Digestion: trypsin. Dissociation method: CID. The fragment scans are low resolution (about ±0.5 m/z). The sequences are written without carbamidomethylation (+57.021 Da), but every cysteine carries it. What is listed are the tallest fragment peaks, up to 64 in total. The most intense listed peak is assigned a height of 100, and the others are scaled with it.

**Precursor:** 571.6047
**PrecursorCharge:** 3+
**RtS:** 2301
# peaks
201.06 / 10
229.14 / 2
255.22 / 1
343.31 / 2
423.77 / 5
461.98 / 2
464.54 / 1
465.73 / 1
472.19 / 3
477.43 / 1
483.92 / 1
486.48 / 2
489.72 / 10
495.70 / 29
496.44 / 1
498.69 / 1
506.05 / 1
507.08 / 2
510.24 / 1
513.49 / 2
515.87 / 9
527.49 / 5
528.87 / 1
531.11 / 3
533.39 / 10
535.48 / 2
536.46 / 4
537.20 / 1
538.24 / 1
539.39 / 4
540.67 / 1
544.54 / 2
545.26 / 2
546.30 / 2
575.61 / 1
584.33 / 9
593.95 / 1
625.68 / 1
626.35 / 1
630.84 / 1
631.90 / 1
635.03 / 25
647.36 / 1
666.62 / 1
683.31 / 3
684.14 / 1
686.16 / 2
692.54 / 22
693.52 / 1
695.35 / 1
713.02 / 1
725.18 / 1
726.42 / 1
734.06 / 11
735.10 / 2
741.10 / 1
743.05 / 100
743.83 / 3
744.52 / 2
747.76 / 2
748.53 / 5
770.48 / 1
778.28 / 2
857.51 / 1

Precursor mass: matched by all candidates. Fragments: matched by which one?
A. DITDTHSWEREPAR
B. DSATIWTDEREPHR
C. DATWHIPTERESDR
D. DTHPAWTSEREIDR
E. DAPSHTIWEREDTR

A

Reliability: 0.99
What each peak is: y12++ = 743.05, y12+++ = 495.70, y10++ = 635.03, y11++ = 692.54, y12-H2O++ or b12++ = 734.06, a2+ = 201.06, y13+++ = 533.39, y8++ = 515.87, y9++ = 584.33, y10+++ = 423.77, b6+ = 683.31, y11+++ = 461.98, b6+ 13C = 684.14